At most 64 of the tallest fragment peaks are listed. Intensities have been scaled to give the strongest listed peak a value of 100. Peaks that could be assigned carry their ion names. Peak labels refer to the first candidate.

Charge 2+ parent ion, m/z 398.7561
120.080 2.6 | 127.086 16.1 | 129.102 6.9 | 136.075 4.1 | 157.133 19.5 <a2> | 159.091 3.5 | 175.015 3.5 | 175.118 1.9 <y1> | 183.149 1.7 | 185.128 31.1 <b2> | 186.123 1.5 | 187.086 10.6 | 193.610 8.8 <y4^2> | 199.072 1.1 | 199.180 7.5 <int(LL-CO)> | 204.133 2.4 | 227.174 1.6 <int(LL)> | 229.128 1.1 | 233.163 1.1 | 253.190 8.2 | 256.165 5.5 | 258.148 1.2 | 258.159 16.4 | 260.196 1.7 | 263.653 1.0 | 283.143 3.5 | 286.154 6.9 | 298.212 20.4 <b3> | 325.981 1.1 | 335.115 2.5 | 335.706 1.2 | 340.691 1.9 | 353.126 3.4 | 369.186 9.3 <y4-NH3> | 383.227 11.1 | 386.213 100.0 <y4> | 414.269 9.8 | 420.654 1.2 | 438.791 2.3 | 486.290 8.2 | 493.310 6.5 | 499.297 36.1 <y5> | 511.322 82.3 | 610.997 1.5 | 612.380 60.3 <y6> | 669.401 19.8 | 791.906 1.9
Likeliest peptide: ALLLPGGR
How sure: 95%
Mods: none; Elemental formula: C36H65N11O9; Calculated monoisotopic mass: 795.4967 Da; Cleavages seen: 4 of 7; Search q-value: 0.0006

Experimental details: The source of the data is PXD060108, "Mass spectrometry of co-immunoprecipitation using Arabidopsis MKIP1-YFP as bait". Sample organism: Arabidopsis thaliana. Recorded for this sample: strain: Col-0; extract: anti-YFP co-immunoprecipitate. Proteins were cut into peptides with trypsin. Spectra from Q Exactive. The peak lists were processed by MaxQuant, which moves fragments of known charge to their 1+ m/z.